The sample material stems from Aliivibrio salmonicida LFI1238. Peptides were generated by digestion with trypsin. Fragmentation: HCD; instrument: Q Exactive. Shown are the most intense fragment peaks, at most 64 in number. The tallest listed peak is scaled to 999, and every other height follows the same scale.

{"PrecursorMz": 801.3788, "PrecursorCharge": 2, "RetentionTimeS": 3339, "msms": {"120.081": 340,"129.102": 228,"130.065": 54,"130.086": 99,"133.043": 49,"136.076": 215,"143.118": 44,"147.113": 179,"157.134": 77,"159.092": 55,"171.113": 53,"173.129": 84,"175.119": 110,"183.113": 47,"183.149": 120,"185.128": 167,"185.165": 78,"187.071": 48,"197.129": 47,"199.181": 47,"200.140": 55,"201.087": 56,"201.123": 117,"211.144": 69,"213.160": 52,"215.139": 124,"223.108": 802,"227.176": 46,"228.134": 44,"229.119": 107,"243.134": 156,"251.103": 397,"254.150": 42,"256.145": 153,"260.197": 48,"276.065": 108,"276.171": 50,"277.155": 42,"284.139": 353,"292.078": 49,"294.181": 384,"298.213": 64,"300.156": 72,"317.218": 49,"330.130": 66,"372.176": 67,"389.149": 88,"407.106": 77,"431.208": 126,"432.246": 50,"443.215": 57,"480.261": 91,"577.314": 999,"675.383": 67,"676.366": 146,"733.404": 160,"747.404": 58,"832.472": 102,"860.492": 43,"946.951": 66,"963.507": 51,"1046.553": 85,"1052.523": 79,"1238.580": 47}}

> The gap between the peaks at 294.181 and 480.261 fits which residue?
Here the gap is 186.080, a match for tryptophan (W) with its residue mass of 186.079.

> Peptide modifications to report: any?
Yes, it has carbamidomethylation on C5.

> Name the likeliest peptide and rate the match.
* SYIDC[+57.0215]MVGVPWFK (0.99)

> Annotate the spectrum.
immonium F (120.081); y1-H2O (129.102); y1-NH3 (130.086); immonium C(cam) (133.043); immonium Y (136.076); y1 (147.113); immonium W (159.092); VP internal (197.129); ID-CO internal (201.123); a2 (223.108); ID internal (229.119); b2 (251.103); GVP internal (254.150); PW-CO internal (256.145); DC[+57.0215] internal (276.065); y2-H2O (276.171); y2-NH3 (277.155); PW internal (284.139); C[+57.0215]M internal (292.078); y2 (294.181); IDC[+57.0215] internal (389.149); DC[+57.0215]M internal (407.106); PWF internal (431.208); y3 (480.261); y4 (577.314); y6 (733.404); y7 (832.472); y8 (963.507); y10 (1238.580)